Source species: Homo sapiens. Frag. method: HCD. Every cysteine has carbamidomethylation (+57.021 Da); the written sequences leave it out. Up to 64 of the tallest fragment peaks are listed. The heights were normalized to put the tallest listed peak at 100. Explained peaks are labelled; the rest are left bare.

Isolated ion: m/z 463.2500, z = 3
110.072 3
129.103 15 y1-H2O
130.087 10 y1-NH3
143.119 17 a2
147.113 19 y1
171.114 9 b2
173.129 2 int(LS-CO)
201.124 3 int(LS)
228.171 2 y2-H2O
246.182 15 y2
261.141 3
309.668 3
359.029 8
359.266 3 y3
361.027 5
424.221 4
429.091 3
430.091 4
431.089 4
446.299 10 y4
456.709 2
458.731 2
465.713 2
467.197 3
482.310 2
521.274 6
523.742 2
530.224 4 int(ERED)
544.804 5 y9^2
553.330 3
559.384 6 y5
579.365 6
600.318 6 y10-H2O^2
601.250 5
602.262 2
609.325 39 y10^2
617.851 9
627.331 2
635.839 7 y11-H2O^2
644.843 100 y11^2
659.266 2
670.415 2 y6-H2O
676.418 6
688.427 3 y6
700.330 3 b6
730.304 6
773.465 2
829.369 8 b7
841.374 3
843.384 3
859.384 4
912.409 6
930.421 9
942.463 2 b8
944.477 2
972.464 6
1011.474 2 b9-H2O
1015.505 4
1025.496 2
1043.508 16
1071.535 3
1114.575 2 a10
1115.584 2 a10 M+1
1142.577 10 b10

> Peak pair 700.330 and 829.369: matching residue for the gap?
The observed gap, 129.039, agrees with the residue mass of glutamate (E), 129.043.

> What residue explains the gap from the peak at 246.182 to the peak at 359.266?
Delta = 113.084; match: leucine or isoleucine (L/I) (residue mass 113.084).

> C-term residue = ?
K, that is, lysine.

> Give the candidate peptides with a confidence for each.
- VAEREDELSLVK, probability 0.90

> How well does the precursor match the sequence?
Referenced to the computed m/z of 463.2524, the error is -5.2 ppm.

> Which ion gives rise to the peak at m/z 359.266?
m/z 359.266 is due to y3, that is, the last 3 residues (LVK), charge 1+.

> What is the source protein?
Cytoplasmic protein NCK2 (NCK2, O43639), residues 123 to 134.